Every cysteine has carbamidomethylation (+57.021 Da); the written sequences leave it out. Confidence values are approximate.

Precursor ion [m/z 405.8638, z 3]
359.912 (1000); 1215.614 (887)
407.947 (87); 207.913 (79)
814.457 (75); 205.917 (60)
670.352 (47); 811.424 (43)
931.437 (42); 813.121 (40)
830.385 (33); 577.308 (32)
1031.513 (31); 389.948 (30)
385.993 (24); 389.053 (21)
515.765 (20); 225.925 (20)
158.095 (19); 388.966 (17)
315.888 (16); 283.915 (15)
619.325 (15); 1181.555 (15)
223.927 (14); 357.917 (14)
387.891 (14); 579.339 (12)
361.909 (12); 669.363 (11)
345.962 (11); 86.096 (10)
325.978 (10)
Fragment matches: 86.096 (L/I immonium) | 158.095 (a2+) | 670.352 (y6+) | 830.385 (y7+) | 931.437 (y8+)
Rank 1: NAVTCGSLEHK
Match confidence: 65%
Not ruled out: NAVTCGSIEHK (confidence 25%)
Observed mass: 1214.570 Da

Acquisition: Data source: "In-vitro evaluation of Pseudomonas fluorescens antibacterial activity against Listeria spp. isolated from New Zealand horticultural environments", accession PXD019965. Biological source: Pseudomonas fluorescens. Sample conditions: material: cells; medium: BHI broth; time: 24 h growth; extract: whole-cell lysate, tryptic digest. Enzyme used for proteolysis: trypsin. Instrument | TripleTOF 6600.